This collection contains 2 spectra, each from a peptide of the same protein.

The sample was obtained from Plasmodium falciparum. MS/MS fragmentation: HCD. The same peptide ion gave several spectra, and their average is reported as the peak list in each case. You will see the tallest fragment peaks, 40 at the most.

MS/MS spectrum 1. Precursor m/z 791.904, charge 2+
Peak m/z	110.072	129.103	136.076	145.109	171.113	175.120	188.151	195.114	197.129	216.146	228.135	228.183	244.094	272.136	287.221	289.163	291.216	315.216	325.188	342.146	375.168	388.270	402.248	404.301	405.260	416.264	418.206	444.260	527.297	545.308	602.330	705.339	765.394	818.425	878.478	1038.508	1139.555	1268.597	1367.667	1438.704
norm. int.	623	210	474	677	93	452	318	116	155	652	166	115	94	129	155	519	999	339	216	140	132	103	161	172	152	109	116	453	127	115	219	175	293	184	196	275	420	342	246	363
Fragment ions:
y1 +R 175.120
y2 +N 289.163
y3 +E 418.206
y5 +AI 602.330
y6 +Y 765.394
y7 +L 878.478
y8 +C[+57.0215] 1038.508
y9 +T 1139.555
y10 +E 1268.597
y11 +V 1367.667
b1 +[+144.1021]-A 216.146
b2 +V 315.216
b3 +E 444.260
b4 +T 545.308
b5 +C[+57.0215] 705.339
b6 +L 818.425
y2-NH3 272.136
b4-H2O 527.297
a1 188.151
a2 287.221
a3 416.264
internal EN 244.094
internal TC[+57.0215]L 375.168
imm(Y) 136.076
tag ion 145.109
Peptide matches:
#1 [+144.1021]-AVETC[+57.0215]LYAIENR: 0.99

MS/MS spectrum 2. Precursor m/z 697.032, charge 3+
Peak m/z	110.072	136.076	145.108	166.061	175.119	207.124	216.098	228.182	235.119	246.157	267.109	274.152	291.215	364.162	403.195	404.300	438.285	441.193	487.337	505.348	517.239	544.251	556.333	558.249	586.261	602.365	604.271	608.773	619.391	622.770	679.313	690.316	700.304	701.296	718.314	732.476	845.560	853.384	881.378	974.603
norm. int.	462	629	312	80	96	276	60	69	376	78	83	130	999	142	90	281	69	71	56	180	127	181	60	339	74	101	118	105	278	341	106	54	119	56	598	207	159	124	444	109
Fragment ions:
y1 +K[+144.1021] 291.215
y2 +I 404.300
y3 +T 505.348
y4 +N 619.391
y5 +L 732.476
y6 +L 845.560
y7 +E 974.603
y8²⁺ +H 556.333
b1 +[+144.1021]-E 274.152
b2 +E 403.195
b3 +N 517.239
b4 +S 604.271
b5 +N 718.314
b6 +Y 881.378
b8²⁺ +PH 558.249
b9²⁺ +E 622.770
b10²⁺ +L 679.313
y3-H2O 487.337
y4-NH3 602.365
b4-H2O 586.261
b5-H2O 700.304
a1 246.157
a5 690.316
a6 853.384
internal PH-CO 207.124
internal NT 216.098
internal PH 235.119
internal HE 267.109
internal PHE 364.162
imm(H) 110.072
imm(Y) 136.076
tag ion 145.108
b5-H2O iso1 701.296
Peptide matches:
#1 [+144.1021]-EENSNYPHELLNTIK[+144.1021]: 0.99

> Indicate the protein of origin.
Hsp70-Hsp90 organising protein (HOP, Q8ILC1).

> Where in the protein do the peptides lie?
EENSNYPHELLNTIK (148-162), AVETCLYAIENR (296-307).

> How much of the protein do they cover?
The coverage comes to 27 of 564 residues, or 5%.